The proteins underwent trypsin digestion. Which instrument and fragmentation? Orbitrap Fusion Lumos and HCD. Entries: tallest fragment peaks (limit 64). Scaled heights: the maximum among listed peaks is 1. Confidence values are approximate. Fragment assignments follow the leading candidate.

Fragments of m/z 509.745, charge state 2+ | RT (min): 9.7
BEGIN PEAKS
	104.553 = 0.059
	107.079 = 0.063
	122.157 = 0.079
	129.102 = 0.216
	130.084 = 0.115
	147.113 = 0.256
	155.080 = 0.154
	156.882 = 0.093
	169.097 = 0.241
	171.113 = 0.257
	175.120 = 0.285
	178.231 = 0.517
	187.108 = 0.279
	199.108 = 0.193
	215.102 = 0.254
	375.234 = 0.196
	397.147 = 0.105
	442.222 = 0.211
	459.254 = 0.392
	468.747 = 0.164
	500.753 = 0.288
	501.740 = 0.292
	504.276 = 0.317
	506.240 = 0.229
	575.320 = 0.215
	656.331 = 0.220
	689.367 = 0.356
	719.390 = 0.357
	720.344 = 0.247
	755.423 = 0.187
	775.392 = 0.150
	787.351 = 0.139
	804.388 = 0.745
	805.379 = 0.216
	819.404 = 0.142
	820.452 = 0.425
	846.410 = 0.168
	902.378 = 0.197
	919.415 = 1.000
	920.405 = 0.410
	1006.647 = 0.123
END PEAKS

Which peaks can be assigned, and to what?
y1 (175.120); y3 (375.234); y4 (504.276); y5 (575.320); y6 (689.367); y7 (804.388); y8 (919.415); b2 (215.102); y7-NH3 (787.351); y8-NH3 (902.378); a2 (187.108)

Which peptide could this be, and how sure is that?
VDDNAESIR, confident